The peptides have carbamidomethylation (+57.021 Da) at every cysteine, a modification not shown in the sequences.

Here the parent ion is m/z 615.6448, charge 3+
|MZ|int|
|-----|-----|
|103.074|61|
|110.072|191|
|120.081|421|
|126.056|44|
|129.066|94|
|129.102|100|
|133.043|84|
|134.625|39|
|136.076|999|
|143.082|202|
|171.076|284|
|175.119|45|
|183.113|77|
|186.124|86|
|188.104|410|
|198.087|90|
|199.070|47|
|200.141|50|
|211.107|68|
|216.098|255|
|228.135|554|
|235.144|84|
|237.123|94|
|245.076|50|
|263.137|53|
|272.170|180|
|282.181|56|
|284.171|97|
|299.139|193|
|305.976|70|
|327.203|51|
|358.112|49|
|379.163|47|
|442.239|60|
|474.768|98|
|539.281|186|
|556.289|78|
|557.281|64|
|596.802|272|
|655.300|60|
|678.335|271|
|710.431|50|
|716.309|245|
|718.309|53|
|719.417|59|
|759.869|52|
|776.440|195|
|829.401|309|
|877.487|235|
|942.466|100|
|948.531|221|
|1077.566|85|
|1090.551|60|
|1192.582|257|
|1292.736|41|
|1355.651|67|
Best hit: INVYYN[Deamidated]EATGGKYVPR
Match confidence: 99%
Other contenders: nothing close
PTMs: deamidation on N6 | Molecular formula: C84H125N21O26 | Theoretical neutral mass: 1843.9105 Da | Precursor mass error: +1.1 ppm | Intensity explained: 55% | Bonds covered: 12 of 15 | Residues the ladder does not order: I1-N2, G11-Y13
Assignments:
136.076	immonium Y
228.135	b2
596.802	y11++
678.335	y12++
1192.582	y11
216.098	int. TGG
877.487	y8
948.531	y9
776.440	y7
539.281	y10++
272.170	y2
474.768	y9++
198.087	int. TGG-H2O
186.124	y3++
1077.566	y10
235.144	int. VY-CO
211.107	b2-NH3
1355.651	y12
719.417	y6
263.137	int. VY
759.869	y13++
327.203	b3
245.076	int. N[Deamidated]E
200.141	a2
175.119	y1

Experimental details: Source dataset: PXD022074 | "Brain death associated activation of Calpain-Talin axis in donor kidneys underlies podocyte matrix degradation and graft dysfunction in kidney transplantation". Organism(s): Homo sapiens. Protease: trypsin. Spectra were acquired on Q Exactive HF.